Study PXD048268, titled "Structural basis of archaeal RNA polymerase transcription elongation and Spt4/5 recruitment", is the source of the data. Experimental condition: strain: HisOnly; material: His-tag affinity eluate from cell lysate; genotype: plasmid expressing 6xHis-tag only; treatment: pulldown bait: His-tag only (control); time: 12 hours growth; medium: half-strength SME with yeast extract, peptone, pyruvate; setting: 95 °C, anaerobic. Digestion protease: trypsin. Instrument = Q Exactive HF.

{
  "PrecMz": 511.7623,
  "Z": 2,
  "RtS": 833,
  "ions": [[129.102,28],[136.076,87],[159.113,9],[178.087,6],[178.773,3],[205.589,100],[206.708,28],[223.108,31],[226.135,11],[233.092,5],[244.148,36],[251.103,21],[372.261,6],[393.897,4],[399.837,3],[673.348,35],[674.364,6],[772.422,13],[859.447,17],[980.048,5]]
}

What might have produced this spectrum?
YSVGEDKPK (prob. 0.99)

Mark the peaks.
m/z 129.102: y1-H2O
m/z 136.076: Y immonium
m/z 223.108: a2
m/z 233.092: b2-H2O
m/z 244.148: y4++
m/z 251.103: b2
m/z 372.261: y3
m/z 673.348: y6
m/z 772.422: y7
m/z 859.447: y8

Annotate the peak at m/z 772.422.
The ion y7 accounts for m/z 772.422: the last 7 residues (VGEDKPK), charge 1+.

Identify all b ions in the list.
b2.

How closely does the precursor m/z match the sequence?
The theoretical m/z is 511.7613, which gives an error of +2.0 ppm.

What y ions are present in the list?
y3, y4, y6, y7 and y8.